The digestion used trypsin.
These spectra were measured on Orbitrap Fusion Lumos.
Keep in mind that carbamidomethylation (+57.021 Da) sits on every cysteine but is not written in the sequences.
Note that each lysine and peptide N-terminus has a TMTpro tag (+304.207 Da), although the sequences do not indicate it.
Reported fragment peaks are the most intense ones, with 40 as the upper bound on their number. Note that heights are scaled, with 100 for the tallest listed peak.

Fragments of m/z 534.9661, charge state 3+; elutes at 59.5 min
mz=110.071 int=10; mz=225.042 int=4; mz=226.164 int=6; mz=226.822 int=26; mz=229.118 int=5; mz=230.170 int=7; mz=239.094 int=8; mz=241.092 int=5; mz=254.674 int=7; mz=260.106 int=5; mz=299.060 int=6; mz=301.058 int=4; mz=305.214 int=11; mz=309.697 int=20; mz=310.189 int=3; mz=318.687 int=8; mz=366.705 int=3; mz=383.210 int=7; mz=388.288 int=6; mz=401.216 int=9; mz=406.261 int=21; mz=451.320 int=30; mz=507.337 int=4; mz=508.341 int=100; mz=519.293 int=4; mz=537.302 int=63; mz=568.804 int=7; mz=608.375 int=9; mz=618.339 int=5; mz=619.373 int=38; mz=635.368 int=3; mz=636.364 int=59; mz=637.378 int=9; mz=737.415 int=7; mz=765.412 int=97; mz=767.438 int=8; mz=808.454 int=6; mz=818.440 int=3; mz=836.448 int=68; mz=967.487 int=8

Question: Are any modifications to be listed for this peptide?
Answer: No, there is none to report.

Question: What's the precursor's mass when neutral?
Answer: From (m/z − 1.00728) × 3 we get 1601.876 Da.

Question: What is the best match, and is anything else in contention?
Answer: {"TMVEAMQGK": 0.99}

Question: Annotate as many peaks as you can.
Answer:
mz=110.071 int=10 none; mz=225.042 int=4 none; mz=226.164 int=6 y1^2+; mz=226.822 int=26 none; mz=229.118 int=5 internal VE; mz=230.170 int=7 none; mz=239.094 int=8 none; mz=241.092 int=5 none; mz=254.674 int=7 y2^2+; mz=260.106 int=5 internal MQ; mz=299.060 int=6 none; mz=301.058 int=4 none; mz=305.214 int=11 intact tag; mz=309.697 int=20 none; mz=310.189 int=3 y3-NH3^2+; mz=318.687 int=8 none; mz=366.705 int=3 none; mz=383.210 int=7 none; mz=388.288 int=6 none; mz=401.216 int=9 none; mz=406.261 int=21 b1; mz=451.320 int=30 y1; mz=507.337 int=4 none; mz=508.341 int=100 y2; mz=519.293 int=4 b2-H2O; mz=537.302 int=63 b2; mz=568.804 int=7 none; mz=608.375 int=9 a3; mz=618.339 int=5 none; mz=619.373 int=38 y3-NH3; mz=635.368 int=3 none; mz=636.364 int=59 b3; mz=637.378 int=9 none; mz=737.415 int=7 a4; mz=765.412 int=97 b4; mz=767.438 int=8 y4; mz=808.454 int=6 a5; mz=818.440 int=3 b5-H2O; mz=836.448 int=68 b5; mz=967.487 int=8 b6

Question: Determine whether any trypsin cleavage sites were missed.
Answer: It has none.